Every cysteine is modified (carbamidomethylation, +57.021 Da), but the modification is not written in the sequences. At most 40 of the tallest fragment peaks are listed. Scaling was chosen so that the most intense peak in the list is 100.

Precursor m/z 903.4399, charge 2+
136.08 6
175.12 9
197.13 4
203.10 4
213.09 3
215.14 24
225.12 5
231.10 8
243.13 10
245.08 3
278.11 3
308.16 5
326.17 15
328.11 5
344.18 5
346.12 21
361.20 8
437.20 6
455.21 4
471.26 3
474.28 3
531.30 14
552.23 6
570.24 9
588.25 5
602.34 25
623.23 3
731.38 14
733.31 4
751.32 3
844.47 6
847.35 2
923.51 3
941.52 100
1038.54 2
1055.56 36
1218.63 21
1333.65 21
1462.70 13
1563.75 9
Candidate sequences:
1. ELTEDYNPLEAGLWR (prob. 99%)
Monoisotopic mass: 1804.8632 Da
Intensity explained: 94%
Bonds covered: 13 of 14
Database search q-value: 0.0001
Source protein: Slr0635 protein (slr0635, Q55712)
Protein's organism: Synechocystis sp.
Fragment ions:
175.12  y1
361.20  y2
474.28  y3
531.30  y4
602.34  y5
731.38  y6
844.47  y7
941.52  y8
471.26  y8++
1055.56  y9
1218.63  y10
1333.65  y11
1462.70  y12
1563.75  y13
243.13  b2
344.18  b3
588.25  b5
751.32  b6
923.51  y8-H2O
1038.54  y9-NH3
225.12  b2-H2O
326.17  b3-H2O
455.21  b4-H2O
570.24  b5-H2O
733.31  b6-H2O
847.35  b7-H2O
215.14  a2
203.10  int(TE-CO)
213.09  int(TE-H2O)
231.10  int(TE)
245.08  int(ED)
278.11  int(YN)
328.11  int(TED-H2O)
346.12  int(TED)
136.08  immonium Y

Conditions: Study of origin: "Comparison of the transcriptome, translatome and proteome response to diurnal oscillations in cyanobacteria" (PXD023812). The sample was sourced from Synechocystis sp. PCC 6803 substr. GT-I. The peptides come from proteins digested with trypsin. Fragment spectra were generated by HCD and measured on Q Exactive HF.